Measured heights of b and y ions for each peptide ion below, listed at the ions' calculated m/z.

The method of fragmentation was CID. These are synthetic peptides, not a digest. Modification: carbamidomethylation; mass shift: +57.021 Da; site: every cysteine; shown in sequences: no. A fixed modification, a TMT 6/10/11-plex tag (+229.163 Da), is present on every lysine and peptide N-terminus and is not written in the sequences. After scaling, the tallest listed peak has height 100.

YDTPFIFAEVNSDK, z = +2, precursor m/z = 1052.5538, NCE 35
376.276;44 (y1)
393.234;8 (b1)
491.303;4 (y2)
508.260;100 (b2)
578.335;11 (y3)
609.308;39 (b3)
692.378;24 (y4)
706.361;1 (b4)
791.446;31 (y5)
853.429;33 (b5)
920.489;22 (y6)
966.513;55 (b6)
991.526;33 (y7)
1113.582;33 (b7)
1138.594;64 (y8)
1184.619;15 (b8)
1251.678;19 (y9)
1313.661;25 (b9)
1398.747;7 (y10)
1412.730;19 (b10)
1495.799;75 (y11)
1526.773;9 (b11)
1596.847;63 (y12)
1613.805;2 (b12)
1711.874;17 (y13)
1728.832;45 (b13)

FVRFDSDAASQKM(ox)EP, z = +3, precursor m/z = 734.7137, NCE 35
316.708;5 (b3^2+)
377.239;3 (b1)
447.755;73 (b5^2+)
476.307;2 (b2)
491.271;3 (b6^2+)
548.785;100 (b7^2+)
584.303;10 (b8^2+)
619.822;19 (b9^2+)
632.408;16 (b3)
654.819;6 (y10^2+)
663.338;6 (b10^2+)
727.367;3 (b11^2+)
749.406;3 (y4)
785.866;2 (y12^2+)
877.465;3 (y5)
894.503;2 (b5)
905.996;15 (b12^2+)
913.451;3 (y14^2+)
964.497;6 (y6)
979.514;6 (b13^2+)
1035.534;5 (y7)
1044.035;13 (b14^2+)
1096.562;5 (b7)
1106.571;21 (y8)
1238.637;3 (b9)
1308.630;8 (y10)

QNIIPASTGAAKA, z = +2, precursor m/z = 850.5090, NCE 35
447.313;5 (y2)
472.272;2 (b2)
501.793;10 (y9^2+)
518.350;4 (y3)
558.335;2 (y10^2+)
585.356;40 (b3)
589.387;3 (y4)
614.877;11 (y11^2+)
646.409;6 (y5)
671.898;6 (y12^2+)
698.440;56 (b4)
747.456;5 (y6)
795.493;2 (b5)
805.985;38 (b12^2+)
834.488;7 (y7)
866.530;3 (b6)
905.525;3 (y8)
953.562;3 (b7)
1002.578;100 (y9)
1054.609;2 (b8)
1111.631;1 (b9)
1115.662;8 (y10)
1182.668;3 (b10)
1253.705;3 (b11)

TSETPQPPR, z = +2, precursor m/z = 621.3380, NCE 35
175.119;1 (y1)
272.172;2 (y2)
331.218;13 (b1)
369.224;21 (y3)
418.250;12 (b2)
497.283;2 (y4)
547.292;65 (b3)
594.336;36 (y5)
648.340;43 (b4)
695.383;76 (y6)
745.393;1 (b5)
824.426;13 (y7)
873.452;100 (b6)
911.458;46 (y8)
970.504;2 (b7)
1067.557;7 (b8)

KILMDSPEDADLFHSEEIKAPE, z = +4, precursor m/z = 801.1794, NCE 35
245.113;2 (y2)
337.208;2 (y4^2+)
350.760;2 (b2^2+)
407.302;9 (b3^2+)
472.822;4 (b4^2+)
530.335;48 (b5^2+)
573.852;13 (b6^2+)
587.428;4 (b1)
622.378;2 (b7^2+)
634.838;15 (y9^2+)
653.656;2 (y15^3+)
673.408;22 (y4)
686.007;2 (y16^3+)
686.899;7 (b8^2+)
691.036;22 (b14^3+)
700.512;11 (b2)
708.372;7 (y10^2+)
715.018;7 (y17^3+)
720.047;28 (b15^3+)
744.413;48 (b9^2+)
753.360;11 (y18^3+)
763.061;24 (b16^3+)
764.914;24 (y11^2+)
779.931;33 (b10^2+)
786.492;17 (y5)
806.075;22 (b17^3+)
813.596;2 (b3)
834.735;4 (y20^3+)
837.445;100 (b11^2+)
843.770;11 (b18^3+)
857.946;7 (y13^2+)
893.987;50 (b12^2+)
915.535;15 (y6)
944.637;4 (b4)
962.856;9 (b19^3+)
967.521;39 (b13^2+)
979.981;2 (y15^2+)
986.535;15 (b20^3+)
1018.886;2 (b21^3+)
1028.507;4 (y16^2+)
1036.050;2 (b14^2+)
1044.578;13 (y7)
1059.664;7 (b5)
1072.023;15 (y17^2+)
1079.566;2 (b15^2+)
1129.537;2 (y18^2+)
1131.609;22 (y8)
1146.696;4 (b6)
1251.599;2 (y20^2+)
1268.668;4 (y9)

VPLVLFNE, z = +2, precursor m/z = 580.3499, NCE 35
262.103;33 (y2)
329.239;19 (b1)
409.172;25 (y3)
426.291;2 (b2)
522.256;42 (y4)
539.375;11 (b3)
621.324;5 (y5)
638.444;56 (b4)
751.528;100 (b5)
831.461;9 (y7)
898.596;55 (b6)
1012.639;2 (b7)

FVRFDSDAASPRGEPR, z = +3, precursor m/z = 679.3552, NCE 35
229.622;1 (y4^2+)
272.172;19 (y2)
447.755;3 (b5^2+)
470.752;13 (y9^2+)
548.785;4 (b7^2+)
571.781;4 (y11^2+)
629.295;2 (y12^2+)
789.915;1 (b12^2+)
818.426;3 (b13^2+)
869.459;8 (y8)
882.947;100 (b14^2+)
894.503;6 (b5)
931.473;4 (b15^2+)
940.496;5 (y9)
1096.562;11 (b7)

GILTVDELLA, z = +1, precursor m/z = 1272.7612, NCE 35
400.276;13 (b2)
513.360;26 (b3)
614.407;30 (b4)
713.476;26 (b5)
828.503;100 (b6)
957.545;70 (b7)
1070.630;91 (b8)
1183.714;39 (b9)